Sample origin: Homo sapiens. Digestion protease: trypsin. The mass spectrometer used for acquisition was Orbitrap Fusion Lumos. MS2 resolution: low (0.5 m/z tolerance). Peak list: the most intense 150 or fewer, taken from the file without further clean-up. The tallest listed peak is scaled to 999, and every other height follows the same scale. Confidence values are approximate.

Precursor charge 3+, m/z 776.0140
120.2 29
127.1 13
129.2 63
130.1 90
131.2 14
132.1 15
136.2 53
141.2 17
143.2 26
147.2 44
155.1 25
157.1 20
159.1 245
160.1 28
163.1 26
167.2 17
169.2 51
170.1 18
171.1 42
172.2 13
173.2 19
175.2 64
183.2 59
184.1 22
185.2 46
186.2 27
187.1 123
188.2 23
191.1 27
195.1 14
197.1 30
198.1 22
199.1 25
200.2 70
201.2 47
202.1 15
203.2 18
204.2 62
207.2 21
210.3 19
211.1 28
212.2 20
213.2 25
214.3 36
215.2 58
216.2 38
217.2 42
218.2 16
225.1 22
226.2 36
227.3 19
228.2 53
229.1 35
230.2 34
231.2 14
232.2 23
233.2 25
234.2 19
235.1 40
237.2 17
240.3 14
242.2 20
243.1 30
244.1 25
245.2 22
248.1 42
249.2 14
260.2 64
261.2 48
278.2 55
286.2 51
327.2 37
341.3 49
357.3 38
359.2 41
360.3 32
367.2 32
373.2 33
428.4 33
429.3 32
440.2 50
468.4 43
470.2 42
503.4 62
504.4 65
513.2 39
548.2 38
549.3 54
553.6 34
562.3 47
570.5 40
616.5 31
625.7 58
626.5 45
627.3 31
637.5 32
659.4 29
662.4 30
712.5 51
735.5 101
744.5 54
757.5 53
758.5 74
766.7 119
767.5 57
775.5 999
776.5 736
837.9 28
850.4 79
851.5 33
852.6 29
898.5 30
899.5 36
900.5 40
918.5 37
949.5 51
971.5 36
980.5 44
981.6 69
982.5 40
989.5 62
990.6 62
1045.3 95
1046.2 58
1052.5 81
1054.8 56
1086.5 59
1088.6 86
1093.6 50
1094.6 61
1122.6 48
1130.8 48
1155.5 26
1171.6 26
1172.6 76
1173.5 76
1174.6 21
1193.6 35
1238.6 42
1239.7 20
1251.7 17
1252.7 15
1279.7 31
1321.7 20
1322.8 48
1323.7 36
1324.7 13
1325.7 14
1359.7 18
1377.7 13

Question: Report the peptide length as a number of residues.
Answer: 21 residues long.

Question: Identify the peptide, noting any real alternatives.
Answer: LGTYMGHTGAVWCVDADWDTK, high, 99%

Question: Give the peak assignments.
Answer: 129.2 is y1-H2O; 130.1 is y1-NH3; 136.2 is imm. Y; 143.2 is a2; 147.2 is y1; 159.1 is imm. W; 171.1 is b2; 549.3 is y4; 735.5 is y6; 850.4 is y7; 851.5 is y7 M+1; 900.5 is b9-H2O; 918.5 is b9; 949.5 is y8; 971.5 is b10-H2O; 989.5 is b10; 1052.5 is y9; 1088.6 is b11; 1238.6 is y10; 1239.7 is y10 M+1; 1359.7 is b13-H2O; 1377.7 is b13